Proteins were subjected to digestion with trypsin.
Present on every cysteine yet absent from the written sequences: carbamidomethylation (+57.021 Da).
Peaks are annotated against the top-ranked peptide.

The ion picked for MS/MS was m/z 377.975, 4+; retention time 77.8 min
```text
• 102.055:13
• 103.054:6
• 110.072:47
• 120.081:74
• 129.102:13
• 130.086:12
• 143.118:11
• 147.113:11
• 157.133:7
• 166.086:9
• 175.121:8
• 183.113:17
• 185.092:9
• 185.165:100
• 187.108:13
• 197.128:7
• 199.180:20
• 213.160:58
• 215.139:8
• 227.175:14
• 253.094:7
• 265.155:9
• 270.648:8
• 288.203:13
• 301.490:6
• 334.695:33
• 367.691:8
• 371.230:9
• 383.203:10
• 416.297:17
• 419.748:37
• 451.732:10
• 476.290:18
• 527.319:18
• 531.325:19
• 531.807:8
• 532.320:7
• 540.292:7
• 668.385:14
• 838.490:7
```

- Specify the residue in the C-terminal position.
  Lysine [K].

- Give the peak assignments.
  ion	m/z
imm H	110.072
y7^2+	419.748
y5^2+	334.695
a2	199.180
y4	531.325
y8^2+	476.290
y3	416.297
y5	668.385
b2	227.175
y1-18	129.102
imm E	102.055
y1-17	130.086
y1	147.113
y9-18^2+	531.807
y7	838.490

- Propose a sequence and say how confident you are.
  1. ILTTEIGLHDLRK [0.99]

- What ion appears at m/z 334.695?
  The ion at m/z 334.695 is y5^2+, corresponding to the last 5 residues (HDLRK), charge 2+.

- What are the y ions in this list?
  y1, y3, y4, y5, y7 and y8.